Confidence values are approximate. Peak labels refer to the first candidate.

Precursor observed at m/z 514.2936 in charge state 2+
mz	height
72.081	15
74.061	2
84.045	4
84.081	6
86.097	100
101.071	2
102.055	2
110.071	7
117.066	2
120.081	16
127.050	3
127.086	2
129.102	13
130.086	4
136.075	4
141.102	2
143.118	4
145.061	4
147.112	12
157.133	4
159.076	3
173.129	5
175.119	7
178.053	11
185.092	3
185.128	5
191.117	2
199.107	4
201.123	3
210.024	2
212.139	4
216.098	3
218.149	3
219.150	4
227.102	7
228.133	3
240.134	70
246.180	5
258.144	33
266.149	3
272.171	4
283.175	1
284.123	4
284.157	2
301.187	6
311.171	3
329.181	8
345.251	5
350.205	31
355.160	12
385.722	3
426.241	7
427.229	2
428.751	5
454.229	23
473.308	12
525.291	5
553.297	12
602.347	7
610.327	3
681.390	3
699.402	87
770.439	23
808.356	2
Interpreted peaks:
147.112 y1
246.180 y2
345.251 y3
473.308 y5
602.347 y6
699.402 y7
350.205 y7++
770.439 y8
385.722 y8++
145.061 b2
258.144 b3
329.181 b4
129.102 y1-H2O
130.086 y1-NH3
681.390 y7-H2O
127.050 b2-H2O
240.134 b3-H2O
311.171 b4-H2O
117.066 a2
301.187 a4
157.133 int LA-CO
173.129 int SL-CO
185.128 int LA
199.107 int PE-CO
201.123 int SL
227.102 int PE
228.133 int GAV
284.123 int PEG
355.160 int APEG
454.229 int PEGAV
553.297 int PEGAVV
72.081 Imm-V
84.045 Imm-E-H2O
84.081 Imm-K-NH3
86.097 Imm-L/I
102.055 Imm-E
Proposed peptide: GSLAPEGAVVK
Match confidence: confident, 99%
Other contenders: none in contention
PTMs: none; Molecular formula: C45H78N12O15; Bond coverage: 8 of 10; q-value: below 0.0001; Source protein: Dihydroxy-acid dehydratase (ilvD, A0A9R0P4I8); Position in protein: 391-401; Taxon: Amycolatopsis mediterranei; Neutral mass: 1026.573 Da; Order not shown by the fragments: G1-S2, G7-A8

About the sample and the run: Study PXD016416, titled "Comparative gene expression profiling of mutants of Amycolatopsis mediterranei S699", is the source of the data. The sample comes from Amycolatopsis mediterranei S699. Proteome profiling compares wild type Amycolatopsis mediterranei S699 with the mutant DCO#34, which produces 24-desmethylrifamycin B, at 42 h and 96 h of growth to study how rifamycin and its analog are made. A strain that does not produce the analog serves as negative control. Recorded for this sample: material: cells. Digestion: trypsin. The mass spectrometer used for acquisition was Q Exactive.